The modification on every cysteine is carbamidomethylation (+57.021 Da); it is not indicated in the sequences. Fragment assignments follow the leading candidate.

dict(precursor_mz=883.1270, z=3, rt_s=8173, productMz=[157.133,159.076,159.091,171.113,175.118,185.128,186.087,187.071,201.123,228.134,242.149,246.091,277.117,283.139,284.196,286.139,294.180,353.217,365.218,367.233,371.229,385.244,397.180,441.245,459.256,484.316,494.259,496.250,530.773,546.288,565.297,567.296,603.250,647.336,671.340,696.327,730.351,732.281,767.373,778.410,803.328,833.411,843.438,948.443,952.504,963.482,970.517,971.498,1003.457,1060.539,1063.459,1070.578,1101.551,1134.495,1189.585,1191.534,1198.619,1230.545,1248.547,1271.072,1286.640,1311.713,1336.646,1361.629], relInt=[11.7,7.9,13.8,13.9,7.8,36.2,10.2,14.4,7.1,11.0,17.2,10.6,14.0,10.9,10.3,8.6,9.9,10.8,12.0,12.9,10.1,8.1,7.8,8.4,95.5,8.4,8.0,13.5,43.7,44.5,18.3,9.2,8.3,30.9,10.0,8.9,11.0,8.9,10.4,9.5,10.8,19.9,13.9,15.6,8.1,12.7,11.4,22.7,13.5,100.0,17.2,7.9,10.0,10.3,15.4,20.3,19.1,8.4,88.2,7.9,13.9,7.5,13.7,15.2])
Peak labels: 1060.539 is y10; 530.773 is y10²⁺; 647.336 is y6-NH3; 971.498 is b8; 1198.619 is b11; 565.297 is y5; 242.149 is int AGL; 1189.585 is y11; 843.438 is b7; 1336.646 is y12; 496.250 is int PGQNV; 963.482 is y9; 365.218 is y3; 730.351 is b6; 228.134 is int VAG; 283.139 is int PGQ; 294.180 is y2; 778.410 is y7; 494.259 is y4; 1070.578 is b9; 397.180 is int PGQN; 1311.713 is b12
Leading candidate: DKQMNILQVAGLFEPGQNVAEAFK (very high)
Modifications: none
Molecular formula: C118H187N31O36S
Monoisotopic mass: 2646.3476 Da
Error: +4.4 ppm
Cleavages seen: 14 of 23
Protein's organism: Ruegeria pomeroyi
Residues the ladder does not order: D1-I6, A10-G11, G16-Q17, N18-V19, F23-K24
Likely interfering peptide: IAVSLAEGTQMNAIGGADDWTSPGGTK [z=3] - 185.128 is b2; 284.196 is b3; 371.229 is b4; 459.256 is y5; 546.288 is y6; 833.411 is y8; 948.443 is y9; 970.517 is b10; 1248.547 is y13; 1286.640 is b13; 1361.629 is y14

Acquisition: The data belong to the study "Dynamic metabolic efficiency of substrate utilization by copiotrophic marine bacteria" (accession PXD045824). The study's record names Alteromonas macleodii and Ruegeria pomeroyi DSS-3. Proteolysis was carried out with trypsin. Mass spectrometer: Orbitrap Fusion.